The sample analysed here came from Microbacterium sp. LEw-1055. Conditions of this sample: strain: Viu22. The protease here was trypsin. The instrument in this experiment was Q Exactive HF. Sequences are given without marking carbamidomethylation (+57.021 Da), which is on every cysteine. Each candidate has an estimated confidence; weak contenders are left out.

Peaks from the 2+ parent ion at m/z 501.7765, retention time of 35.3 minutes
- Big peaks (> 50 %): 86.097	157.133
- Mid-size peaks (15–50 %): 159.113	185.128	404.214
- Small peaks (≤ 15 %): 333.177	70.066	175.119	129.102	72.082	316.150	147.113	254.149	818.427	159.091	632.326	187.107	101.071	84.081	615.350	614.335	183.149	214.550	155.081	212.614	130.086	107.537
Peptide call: ALSVEVAGEK - confident
Intensity explained: 86%
Cleavages seen: 5 of 9
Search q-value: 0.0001
Measured neutral mass: 1001.538 Da
What each peak is:
147.11	y1
333.18	y3
404.21	y4
632.33	y6
818.43	y8
185.13	b2
129.10	y1-18
130.09	y1-17
316.15	y3-17
254.15	b3-18
157.13	a2
159.11	internal SV-28
187.11	internal SV
72.08	imm. V
84.08	imm. K-17
86.10	imm. L/I